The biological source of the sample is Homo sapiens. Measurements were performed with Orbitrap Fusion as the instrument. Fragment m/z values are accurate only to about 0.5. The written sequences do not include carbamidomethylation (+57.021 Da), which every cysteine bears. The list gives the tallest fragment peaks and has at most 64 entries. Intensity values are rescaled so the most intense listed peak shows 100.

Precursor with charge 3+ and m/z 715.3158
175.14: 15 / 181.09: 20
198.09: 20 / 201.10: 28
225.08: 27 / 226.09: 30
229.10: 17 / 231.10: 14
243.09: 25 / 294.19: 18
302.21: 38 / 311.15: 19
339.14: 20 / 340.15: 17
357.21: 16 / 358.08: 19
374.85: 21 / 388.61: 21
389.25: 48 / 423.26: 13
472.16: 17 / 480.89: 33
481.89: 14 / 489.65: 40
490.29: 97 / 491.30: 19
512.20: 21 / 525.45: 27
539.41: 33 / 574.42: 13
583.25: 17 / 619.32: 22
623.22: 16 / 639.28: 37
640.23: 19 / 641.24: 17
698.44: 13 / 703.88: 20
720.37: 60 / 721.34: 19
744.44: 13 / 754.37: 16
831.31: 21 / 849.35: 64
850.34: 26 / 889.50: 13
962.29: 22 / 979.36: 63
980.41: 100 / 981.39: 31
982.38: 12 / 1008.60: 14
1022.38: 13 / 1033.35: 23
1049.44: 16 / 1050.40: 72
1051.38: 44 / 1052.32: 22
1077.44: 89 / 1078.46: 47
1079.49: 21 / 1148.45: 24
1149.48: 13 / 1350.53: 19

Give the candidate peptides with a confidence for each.
QNLEGDHSDAPMETETSFK[Label:13C(6)15N(2)]
Confidence: 0.99
Lower-ranked matches: n/a

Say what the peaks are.
980.41 = y8 | 490.29 = y4 | 1077.44 = y9 | 849.35 = y7 | 720.37 = y6 | 389.25 = y3 | 1078.46 = y9 isotope | 489.65 = b9-H2O 2+ | 302.21 = y2 | 639.28 = b6-H2O or b12-H2O 2+ | 539.41 = y9 2+ | 981.39 = y8 isotope | 226.09 = b2-NH3 | 225.08 = b2-H2O | 850.34 = y7 isotope | 243.09 = b2 | 1148.45 = y10 | 619.32 = y5 | 703.88 = b13-H2O 2+ | 339.14 = b3-NH3 | 491.30 = y4 isotope | 1350.53 = y12 | 721.34 = y6 isotope | 583.25 = b11 2+ | 623.22 = y11-H2O 2+ | 1049.44 = b10-H2O | 754.37 = b14-H2O 2+ | 1008.60 = y18 2+ | 744.44 = y13 2+ | 1149.48 = y10 isotope

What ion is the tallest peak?
The peak at m/z 980.41 is assigned to y8, which represents the last 8 residues (METETSFK), charge 1+.

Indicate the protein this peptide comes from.
Heat shock 70 kDa protein 4L (HSPA4L, O95757), residues 501 to 519.

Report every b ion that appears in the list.
b2 and b11.

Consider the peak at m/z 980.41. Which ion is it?
The ion y8 gives the peak at m/z 980.41; it corresponds to the last 8 residues (METETSFK), charge 1+.